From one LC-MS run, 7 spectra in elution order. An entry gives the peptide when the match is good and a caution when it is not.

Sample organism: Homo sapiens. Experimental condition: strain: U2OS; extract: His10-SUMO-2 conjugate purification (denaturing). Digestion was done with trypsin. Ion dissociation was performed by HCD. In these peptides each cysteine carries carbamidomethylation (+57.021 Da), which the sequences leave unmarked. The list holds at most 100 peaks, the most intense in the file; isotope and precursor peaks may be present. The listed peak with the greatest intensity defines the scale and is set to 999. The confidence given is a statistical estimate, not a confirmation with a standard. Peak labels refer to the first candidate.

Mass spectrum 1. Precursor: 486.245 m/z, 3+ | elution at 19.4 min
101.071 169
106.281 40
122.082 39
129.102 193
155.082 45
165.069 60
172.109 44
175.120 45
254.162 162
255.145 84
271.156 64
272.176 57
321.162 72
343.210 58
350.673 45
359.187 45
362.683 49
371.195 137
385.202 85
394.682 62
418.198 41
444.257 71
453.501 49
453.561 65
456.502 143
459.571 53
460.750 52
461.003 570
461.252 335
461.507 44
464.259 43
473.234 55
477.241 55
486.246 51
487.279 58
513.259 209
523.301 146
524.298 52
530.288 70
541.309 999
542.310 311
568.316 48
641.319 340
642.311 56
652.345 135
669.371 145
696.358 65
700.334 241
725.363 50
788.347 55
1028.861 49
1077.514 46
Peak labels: 175.12: y1 +R, 272.18: y2 +P, 343.21: y3 +A, 172.11: y3 2+, 444.26: y4 +T, 541.31: y5 +P, 271.16: y5 2+, 669.37: y6 +Q, 254.16: b2 +RP, 385.20: b3 +M, 513.26: b4 +Q, 641.32: b5 +Q, 321.16: b5 2+, 788.35: b6 +M(ox), 394.68: b6 2+, 255.15: y2-NH3, 523.30: y5-H2O, 652.35: y6-NH3, 486.25: precursor 3+, 101.07: imm Q, 542.31: y5 iso1
Proposed peptide: RPMQQM(ox)QPTAPR (prob. 99%)
Bonds covered: 10 of 11 | Neutral mass: 1455.713 Da

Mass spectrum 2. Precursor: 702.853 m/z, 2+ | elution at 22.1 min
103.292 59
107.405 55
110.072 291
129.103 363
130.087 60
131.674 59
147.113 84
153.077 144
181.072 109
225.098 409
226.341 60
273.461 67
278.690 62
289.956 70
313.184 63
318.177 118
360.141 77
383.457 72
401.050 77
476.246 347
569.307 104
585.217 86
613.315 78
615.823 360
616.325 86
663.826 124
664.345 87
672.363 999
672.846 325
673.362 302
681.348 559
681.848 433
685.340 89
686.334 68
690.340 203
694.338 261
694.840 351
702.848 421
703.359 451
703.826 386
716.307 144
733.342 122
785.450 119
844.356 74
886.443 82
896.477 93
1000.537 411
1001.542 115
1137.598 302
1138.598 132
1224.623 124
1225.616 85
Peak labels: 147.11: y1 +K, 318.18: y3 +GN, 476.25: y5 +GT, 672.36: y7 +PV, 785.45: y8 +L, 1000.54: y10 +SQ, 1137.60: y11 +H, 569.31: y11 2+, 1224.62: y12 +S, 181.07: b1 +(carb)-H, 733.34: b6, 129.10: y1-H2O, 130.09: y1-NH3, 896.48: y9-NH3, 716.31: b6-NH3, 153.08: a1, 694.34: precursor-NH3 2+, 702.85: precursor 2+, 225.10: internal-SH, 110.07: imm H, 673.36: y7 iso1, 694.84: precursor-NH3 2+ iso1, 1001.54: y10 iso1, 1138.60: y11 iso1, 1225.62: y12 iso1
Proposed peptide: (carb)-HSHSQLPVGTGNK (prob. 99%)
Bonds covered: 8 of 12 | Neutral mass: 1403.691 Da

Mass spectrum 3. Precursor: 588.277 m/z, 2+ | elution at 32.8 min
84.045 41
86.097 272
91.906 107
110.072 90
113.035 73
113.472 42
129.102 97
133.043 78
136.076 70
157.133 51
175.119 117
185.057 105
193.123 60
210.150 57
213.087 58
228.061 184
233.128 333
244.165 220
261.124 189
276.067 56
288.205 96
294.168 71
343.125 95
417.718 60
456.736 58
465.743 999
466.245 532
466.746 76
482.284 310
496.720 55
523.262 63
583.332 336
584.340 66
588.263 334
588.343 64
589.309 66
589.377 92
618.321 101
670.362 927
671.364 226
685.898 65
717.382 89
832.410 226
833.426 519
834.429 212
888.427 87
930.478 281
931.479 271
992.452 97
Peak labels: 175.12: y1 +R, 288.21: y2 +L, 482.28: y4 +GH, 583.33: y5 +T, 670.36: y6 +S, 833.43: y7 +Y, 930.48: y8 +P, 465.74: y8 2+, 523.26: y9 2+ +D, 343.13: b3 +(carb)-SDP, 456.74: y8-H2O 2+, 228.06: b2-H2O, 213.09: internal-DP, 233.13: internal-PY-CO, 261.12: internal-PY, 86.10: imm L/I, 110.07: imm H, 136.08: imm Y, 466.25: y8 2+ iso1, 466.75: y8 2+ iso2, 584.34: y5 iso1, 671.36: y6 iso1, 834.43: y7 iso1, 931.48: y8 iso1
Proposed peptide: (carb)-SDPYSTGHLR (prob. 99%)
Bonds covered: 8 of 9 | Neutral mass: 1174.539 Da

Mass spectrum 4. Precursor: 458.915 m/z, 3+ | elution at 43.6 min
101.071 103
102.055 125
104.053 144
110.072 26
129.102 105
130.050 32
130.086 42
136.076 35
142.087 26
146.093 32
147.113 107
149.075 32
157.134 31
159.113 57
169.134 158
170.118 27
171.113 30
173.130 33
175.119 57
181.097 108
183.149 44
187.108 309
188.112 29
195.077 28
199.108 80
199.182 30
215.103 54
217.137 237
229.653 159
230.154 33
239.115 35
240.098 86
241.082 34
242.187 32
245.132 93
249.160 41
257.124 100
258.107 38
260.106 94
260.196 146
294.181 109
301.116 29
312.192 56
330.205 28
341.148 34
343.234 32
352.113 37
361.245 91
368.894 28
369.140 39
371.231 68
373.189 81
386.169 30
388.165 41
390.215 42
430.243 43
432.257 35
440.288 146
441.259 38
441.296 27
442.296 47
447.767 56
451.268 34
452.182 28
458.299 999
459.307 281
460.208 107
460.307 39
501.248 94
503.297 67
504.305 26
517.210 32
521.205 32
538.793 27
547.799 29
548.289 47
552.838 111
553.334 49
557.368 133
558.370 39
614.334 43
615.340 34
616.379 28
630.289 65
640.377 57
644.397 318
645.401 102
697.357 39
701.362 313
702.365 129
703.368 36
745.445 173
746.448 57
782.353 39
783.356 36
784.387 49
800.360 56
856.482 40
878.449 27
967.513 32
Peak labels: 147.11: y1 +K, 260.20: y2 +L, 361.25: y3 +T, 229.65: y4 2+ +P, 557.37: y5 +V, 644.40: y6 +S, 745.45: y7 +T, 245.13: b2 +IM, 373.19: b3 +Q, 501.25: b4 +Q, 630.29: b5 +E, 129.10: y1-H2O, 130.09: y1-NH3, 242.19: y2-H2O, 343.23: y3-H2O, 440.29: y4-H2O, 856.48: y8-H2O, 800.36: b7-H2O, 217.14: a2, 294.18: internal-PTL-H2O, 312.19: internal-PTL, 386.17: internal-QQE, 388.17: internal-MQQ, 517.21: internal-MQQE, 101.07: imm Q, 102.06: imm E, 104.05: imm M, 230.15: y4 2+ iso1, 558.37: y5 iso1, 645.40: y6 iso1, 746.45: y7 iso1
Proposed peptide: IMQQETSVPTLK (prob. 99%)
Bonds covered: 10 of 11 | Neutral mass: 1373.723 Da

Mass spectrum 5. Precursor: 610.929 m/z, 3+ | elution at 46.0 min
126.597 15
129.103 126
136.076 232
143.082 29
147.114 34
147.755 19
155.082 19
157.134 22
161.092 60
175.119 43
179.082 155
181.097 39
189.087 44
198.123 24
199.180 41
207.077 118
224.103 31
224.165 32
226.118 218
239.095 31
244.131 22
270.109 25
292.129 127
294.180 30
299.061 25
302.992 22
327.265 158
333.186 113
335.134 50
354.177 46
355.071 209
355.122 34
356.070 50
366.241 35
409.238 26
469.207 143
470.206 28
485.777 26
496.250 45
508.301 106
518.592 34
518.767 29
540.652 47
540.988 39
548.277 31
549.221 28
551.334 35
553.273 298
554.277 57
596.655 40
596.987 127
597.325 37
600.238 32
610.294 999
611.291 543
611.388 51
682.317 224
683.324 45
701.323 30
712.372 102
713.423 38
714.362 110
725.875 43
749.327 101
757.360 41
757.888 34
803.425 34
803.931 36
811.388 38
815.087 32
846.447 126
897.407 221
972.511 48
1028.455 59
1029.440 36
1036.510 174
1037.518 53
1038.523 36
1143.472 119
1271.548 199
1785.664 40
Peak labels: 175.12: y1 +R, 333.19: y3 +GT, 496.25: y4 +Y, 553.27: y5 +G, 682.32: y6 +E, 897.41: y8 +SQ, 1028.46: y9 +M, 1143.47: y10 +D, 1271.55: y11 +Q, 207.08: b1 +(carb)-Y, 335.13: b2 +Q, 179.08: a1, 354.18: internal-QPQ, 469.21: internal-PQQD, 136.08: imm Y, 470.21: internal-PQQD iso1, 554.28: y5 iso1, 683.32: y6 iso1
Proposed peptide: (carb)-YQPQQDMSQEGYGTR (prob. 99%)
Bonds covered: 11 of 14 | Neutral mass: 1829.765 Da

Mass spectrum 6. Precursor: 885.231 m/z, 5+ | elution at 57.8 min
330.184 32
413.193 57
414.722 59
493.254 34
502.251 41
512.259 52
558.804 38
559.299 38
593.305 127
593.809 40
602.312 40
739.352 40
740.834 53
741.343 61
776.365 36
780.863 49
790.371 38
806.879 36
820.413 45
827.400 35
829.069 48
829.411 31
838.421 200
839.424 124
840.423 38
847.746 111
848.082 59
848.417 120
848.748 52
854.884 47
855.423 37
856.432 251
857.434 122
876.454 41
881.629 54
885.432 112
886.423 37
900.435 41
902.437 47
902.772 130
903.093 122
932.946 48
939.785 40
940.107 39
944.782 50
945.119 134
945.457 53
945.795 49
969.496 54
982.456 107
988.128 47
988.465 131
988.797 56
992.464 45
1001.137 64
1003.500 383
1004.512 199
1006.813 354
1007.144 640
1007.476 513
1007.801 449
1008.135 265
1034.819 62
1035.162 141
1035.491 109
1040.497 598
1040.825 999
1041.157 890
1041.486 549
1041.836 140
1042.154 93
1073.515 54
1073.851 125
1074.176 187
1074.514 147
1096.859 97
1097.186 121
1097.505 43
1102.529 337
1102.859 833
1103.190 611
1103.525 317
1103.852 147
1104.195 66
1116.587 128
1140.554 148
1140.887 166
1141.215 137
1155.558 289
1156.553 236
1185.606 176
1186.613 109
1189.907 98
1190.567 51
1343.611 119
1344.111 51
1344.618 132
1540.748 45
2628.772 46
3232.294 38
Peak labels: 900.44: y7, 1155.56: y10 +PSA, 1343.61: y12 +GM, 740.83: y13 2+ +H, 790.37: y14 2+ +V, 854.88: y15 2+ +E, 847.75: y23 3+, 944.78: y25 3+ +QY, 1006.81: y27 3+ +GE, 1040.50: y28 3+ +T, 1073.52: y29 3+ +V, 1102.53: y30 3+ +S, 413.19: b3 +FQH, 512.26: b4 +V, 856.43: b8, 1003.50: b9 +F, 502.25: b9 2+, 1116.59: b10 +L, 558.80: b10 2+, 602.31: b11 2+ +S, 1190.57: y21-NH3 2+, 739.35: b7-H2O, 838.42: b8-H2O, 493.25: b9-H2O 2+, 1185.61: b11-H2O, 593.31: b11-H2O 2+, 881.63: precursor-NH3 5+, 593.81: b11-H2O 2+ iso1, 839.42: b8-H2O iso1, 840.42: b8-H2O iso2, 848.08: y23 3+ iso1, 848.42: y23 3+ iso2, 848.75: y23 3+ iso3, 857.43: b8 iso1, 945.12: y25 3+ iso1, 945.46: y25 3+ iso2, 945.80: y25 3+ iso3, 1007.14: y27 3+ iso1, 1007.48: y27 3+ iso2, 1040.83: y28 3+ iso1, 1041.16: y28 3+ iso2, 1041.49: y28 3+ iso3, 1073.85: y29 3+ iso1, 1074.18: y29 3+ iso2, 1074.51: y29 3+ iso3, 1102.86: y30 3+ iso1, 1103.19: y30 3+ iso2, 1103.53: y30 3+ iso3, 1156.55: y10 iso1, 1186.61: b11-H2O iso1, 1344.62: y12 iso1
Proposed peptide: FQHVGTSVFLSVTGEQYGSPIRGQHEVHGMPSANTHNTWK via the M+1 peak (prob. 75%); FQHVGTSVFLSVTGEQYGSPIRGQ(deam)HEVHGMPSANTHNTWK (prob. 10%); FQHVGTSVFLSVTGEQ(deam)YGSPIRGQHEVHGMPSANTHNTWK (prob. 5%)
Neutral mass: 4421.119 Da (M+1 peak)

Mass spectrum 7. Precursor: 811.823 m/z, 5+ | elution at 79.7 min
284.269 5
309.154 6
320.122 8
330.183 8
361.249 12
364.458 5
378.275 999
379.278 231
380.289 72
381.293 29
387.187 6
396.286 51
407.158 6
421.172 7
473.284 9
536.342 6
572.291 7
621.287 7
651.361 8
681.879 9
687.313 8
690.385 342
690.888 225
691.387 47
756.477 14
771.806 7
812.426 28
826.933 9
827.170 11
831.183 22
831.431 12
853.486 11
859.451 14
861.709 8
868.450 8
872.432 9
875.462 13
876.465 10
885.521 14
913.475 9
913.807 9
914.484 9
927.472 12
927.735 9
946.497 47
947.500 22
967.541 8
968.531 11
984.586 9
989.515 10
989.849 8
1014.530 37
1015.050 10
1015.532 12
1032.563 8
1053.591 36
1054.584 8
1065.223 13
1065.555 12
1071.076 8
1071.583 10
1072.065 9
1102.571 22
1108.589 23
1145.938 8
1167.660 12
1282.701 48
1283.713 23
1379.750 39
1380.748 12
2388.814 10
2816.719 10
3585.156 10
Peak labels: 536.34: y4, 651.36: y5 +D, 875.46: y7 +SH, 946.50: y8 +A, 1014.53: y19 2+, 1071.08: y20 2+ +L, 913.48: y26 3+, 621.29: b6, 330.18: b3-H2O, 876.47: y7 iso1, 913.81: y26 3+ iso1, 947.50: y8 iso1, 1071.58: y20 2+ iso1
Proposed peptide: LSFGDTLQVQNIHGAFNALGGADRLTSNPLASHDYILK via the M+1 peak (prob. 55%)
Neutral mass: 4054.079 Da (M+1 peak)